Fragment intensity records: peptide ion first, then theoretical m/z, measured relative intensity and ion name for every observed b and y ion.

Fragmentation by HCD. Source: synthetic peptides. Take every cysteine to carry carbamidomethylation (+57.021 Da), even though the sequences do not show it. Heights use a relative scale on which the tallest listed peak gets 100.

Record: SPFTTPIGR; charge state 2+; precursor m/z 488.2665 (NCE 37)
175.119 | 18 (y1)
185.092 | 57 (b2)
221.642 | 8 (y4^2)
232.140 | 9 (y2)
272.166 | 2 (y5^2)
332.160 | 16 (b3)
345.224 | 5 (y3)
396.224 | 1 (y7^2)
433.208 | 3 (b4)
442.277 | 92 (y4)
444.751 | 4 (y8^2)
534.256 | 1 (b5)
543.325 | 46 (y5)
644.373 | 100 (y6)
791.441 | 69 (y7)
801.414 | 1 (b8)
888.494 | 2 (y8)

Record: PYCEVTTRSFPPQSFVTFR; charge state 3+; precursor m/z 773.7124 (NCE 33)
175.119 | 22 (y1)
261.123 | 27 (b2)
322.187 | 3 (y2)
421.154 | 17 (b3)
423.235 | 2 (y3)
491.261 | 12 (y8^2)
504.234 | 6 (b8^2)
522.303 | 3 (y4)
539.788 | 38 (y9^2)
547.750 | 10 (b9^2)
550.197 | 10 (b4)
621.285 | 2 (b10^2)
669.372 | 3 (y5)
669.811 | 2 (b11^2)
734.888 | 4 (y12^2)
756.404 | 21 (y6)
785.412 | 6 (y13^2)
835.936 | 27 (y14^2)
884.462 | 4 (y7)
885.470 | 39 (y15^2)
949.992 | 48 (y16^2)
981.515 | 35 (y8)
1030.007 | 100 (y17^2)
1078.568 | 34 (y9)
1094.494 | 6 (b9)
1111.539 | 51 (y18^2)
1241.562 | 18 (b10)
1312.668 | 3 (y11)

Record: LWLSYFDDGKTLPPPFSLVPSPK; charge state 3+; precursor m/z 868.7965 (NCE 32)
147.113 | 8 (y1)
244.166 | 29 (y2)
300.171 | 100 (b2)
413.255 | 11 (b3)
428.250 | 52 (y4)
527.319 | 8 (y5)
534.808 | 64 (y10^2)
583.334 | 52 (y11^2)
727.435 | 11 (y7)
971.556 | 32 (y9)
1068.609 | 43 (y10)
1096.567 | 12 (y20^2)
1165.662 | 100 (y11)
1326.636 | 13 (b11)

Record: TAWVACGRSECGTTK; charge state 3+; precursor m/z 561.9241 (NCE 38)
147.113 | 56 (y1)
173.092 | 39 (b2)
248.160 | 36 (y2)
349.208 | 6 (y3)
359.171 | 16 (b3)
406.230 | 11 (y4)
458.240 | 4 (b4)
498.232 | 6 (y9^2)
566.260 | 11 (y5)
578.248 | 24 (y10^2)
613.766 | 100 (y11^2)
663.300 | 96 (y12^2)
668.282 | 4 (b12^2)
695.303 | 4 (y6)
756.340 | 31 (y13^2)
782.335 | 4 (y7)
791.859 | 4 (y14^2)
995.457 | 8 (y9)
1155.488 | 15 (y10)
1226.525 | 33 (y11)
1325.594 | 7 (y12)

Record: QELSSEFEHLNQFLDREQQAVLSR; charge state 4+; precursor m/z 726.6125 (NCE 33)
175.119 | 14 (y1)
258.108 | 44 (b2)
262.151 | 4 (y2)
371.193 | 14 (b3)
375.235 | 8 (y3)
458.225 | 1 (b4)
474.303 | 7 (y4)
543.804 | 37 (y9^2)
545.341 | 10 (y5)
601.318 | 14 (y10^2)
652.013 | 47 (y16^3)
657.860 | 27 (y11^2)
673.399 | 6 (y6)
695.027 | 11 (y17^3)
731.394 | 35 (y12^2)
744.050 | 34 (y18^3)
787.065 | 24 (y19^3)
795.423 | 23 (y13^2)
801.458 | 5 (y7)
816.075 | 62 (y20^3)
845.086 | 100 (y21^3)
852.445 | 83 (y14^2)
882.781 | 41 (y22^3)
908.987 | 53 (y15^2)
925.795 | 4 (y23^3)
930.500 | 3 (y8)
977.516 | 33 (y16^2)
1042.038 | 12 (y17^2)
1115.572 | 11 (y18^2)
1180.093 | 2 (y19^2)
1223.609 | 4 (y20^2)
1267.125 | 2 (y21^2)

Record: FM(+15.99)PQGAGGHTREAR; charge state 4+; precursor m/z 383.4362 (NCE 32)
175.119 | 17 (y1)
246.156 | 44 (y2)
257.140 | 9 (y6^3)
276.147 | 3 (y7^3)
295.111 | 29 (b2)
295.155 | 10 (y8^3)
316.677 | 9 (y5^2)
318.834 | 4 (y9^3)
375.199 | 7 (y3)
385.207 | 10 (y6^2)
392.164 | 3 (b3)
412.878 | 7 (y12^3)
413.718 | 18 (y7^2)
442.228 | 100 (y8^2)
477.747 | 20 (y9^2)
506.258 | 84 (y10^2)
520.222 | 3 (b4)
570.287 | 39 (y11^2)
577.244 | 12 (b5)
618.813 | 1 (y12^2)
632.347 | 1 (y5)

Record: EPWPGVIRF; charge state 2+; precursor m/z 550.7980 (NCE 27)
166.086 | 4 (y1)
227.103 | 3 (b2)
322.187 | 8 (y2)
344.711 | 57 (y6^2)
413.182 | 3 (b3)
435.271 | 16 (y3)
437.750 | 18 (y7^2)
468.259 | 1 (b8^2)
486.277 | 3 (y8^2)
510.235 | 1 (b4)
534.340 | 6 (y4)
591.361 | 21 (y5)
688.414 | 100 (y6)
874.493 | 12 (y7)
935.510 | 1 (b8)

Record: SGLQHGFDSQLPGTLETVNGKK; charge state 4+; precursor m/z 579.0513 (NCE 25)
145.061 | 1 (b2)
147.113 | 3 (y1)
258.145 | 1 (b3)
332.229 | 1 (y3)
381.884 | 13 (y11^3)
419.578 | 2 (y12^3)
421.693 | 5 (b8^2)
446.272 | 3 (y4)
465.209 | 3 (b9^2)
495.285 | 2 (y9^2)
523.262 | 2 (b5)
523.796 | 2 (y10^2)
529.239 | 12 (b10^2)
545.341 | 1 (y5)
572.322 | 100 (y11^2)
578.640 | 11 (y16^3)
585.781 | 5 (b11^2)
628.864 | 15 (y12^2)
643.334 | 2 (y18^3)
646.388 | 4 (y6)
686.020 | 1 (y19^3)
692.893 | 1 (y13^2)
713.341 | 2 (b14^2)
723.715 | 2 (y20^3)
727.352 | 3 (b7)
736.409 | 4 (y14^2)
742.722 | 3 (y21^3)
775.431 | 6 (y7)
793.923 | 2 (y15^2)
842.379 | 5 (b8)
888.515 | 2 (y8)
929.411 | 2 (b9)
989.563 | 1 (y9)
1046.584 | 3 (y10)
1057.470 | 13 (b10)
1143.637 | 4 (y11)
1170.554 | 6 (b11)

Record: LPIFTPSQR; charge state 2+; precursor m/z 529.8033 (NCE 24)
175.119 | 1 (y1)
211.144 | 27 (b2)
244.135 | 1 (y4^2)
294.659 | 1 (y5^2)
303.178 | 1 (y2)
324.228 | 12 (b3)
368.193 | 1 (y6^2)
390.210 | 1 (y3)
424.735 | 3 (y7^2)
471.297 | 7 (b4)
473.261 | 100 (y8^2)
487.262 | 22 (y4)
572.344 | 6 (b5)
588.310 | 23 (y5)
735.378 | 40 (y6)
756.429 | 1 (b7)
848.462 | 23 (y7)
884.488 | 1 (b8)
945.515 | 4 (y8)